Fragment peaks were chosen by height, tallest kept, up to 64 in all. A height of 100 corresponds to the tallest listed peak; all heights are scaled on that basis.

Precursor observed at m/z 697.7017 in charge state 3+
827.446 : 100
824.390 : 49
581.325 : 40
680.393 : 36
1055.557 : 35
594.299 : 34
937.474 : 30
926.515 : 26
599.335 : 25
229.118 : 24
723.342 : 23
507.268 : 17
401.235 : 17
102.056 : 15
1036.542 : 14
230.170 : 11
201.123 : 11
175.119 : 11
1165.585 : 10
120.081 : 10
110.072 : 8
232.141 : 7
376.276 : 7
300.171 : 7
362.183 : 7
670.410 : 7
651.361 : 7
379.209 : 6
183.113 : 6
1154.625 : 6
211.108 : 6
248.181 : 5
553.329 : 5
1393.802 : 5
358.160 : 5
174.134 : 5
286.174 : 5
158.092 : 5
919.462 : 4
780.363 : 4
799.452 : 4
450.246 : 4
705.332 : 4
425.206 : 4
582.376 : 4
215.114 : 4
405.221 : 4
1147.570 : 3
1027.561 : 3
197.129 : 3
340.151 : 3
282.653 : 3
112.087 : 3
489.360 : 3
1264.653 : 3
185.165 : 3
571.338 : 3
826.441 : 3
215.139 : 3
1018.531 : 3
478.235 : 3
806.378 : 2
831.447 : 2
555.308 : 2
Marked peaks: 175.119 [y1 +R], 232.141 [y2 +G], 379.209 [y3 +F], 450.246 [y4 +A], 507.268 [y5 +G], 594.299 [y6 +S], 723.342 [y7 +E], 824.390 [y8 +T], 937.474 [y9 +L], 1036.542 [y10 +V], 1165.585 [y11 +E], 1264.653 [y12 +V], 401.235 [b2 +[+229.1629]-GN], 599.335 [b4 +PT], 827.446 [b6 +VE], 926.515 [b7 +V], 1055.557 [b8 +E], 1154.625 [b9 +V], 158.092 [y1-NH3], 215.114 [y2-NH3], 362.183 [y3-NH3], 705.332 [y7-H2O], 806.378 [y8-H2O], 919.462 [y9-H2O], 1018.531 [y10-H2O], 1147.570 [y11-H2O], 581.325 [b4-H2O], 680.393 [b5-H2O], 571.338 [a4], 799.452 [a6], 1027.561 [a8], 183.113 [TV-H2O internal], 197.129 [LT-H2O internal], 201.123 [TV internal], 211.108 [VE-H2O internal], 215.139 [LT internal], 229.118 [VE internal], 340.151 [EVE-H2O internal], 358.160 [EVE internal], 102.056 [Imm-E], 112.087 [Imm-R-NH3], 120.081 [Imm-F], 230.170 [tag ion]
Possible identities: {"[+229.1629]-GNPTVEVEVLTESGAFGR": 0.99}
Modifications: a TMT 6/10/11-plex tag on the N-terminus
Elemental formula: C88[13C]4H148N23[15N]O31
Monoisotopic mass: 2090.0847 Da
Mass error: -0.7 ppm
Matched intensity: 87%
Backbone bonds with an ion: 14 of 17

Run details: Organism of origin: Staphylococcus aureus. Experimental condition: tmt mix: ticagrelor doses and temperatures (2D thermal proteome profiling). The peptides result from digestion with trypsin. Acquisition instrument: Q Exactive.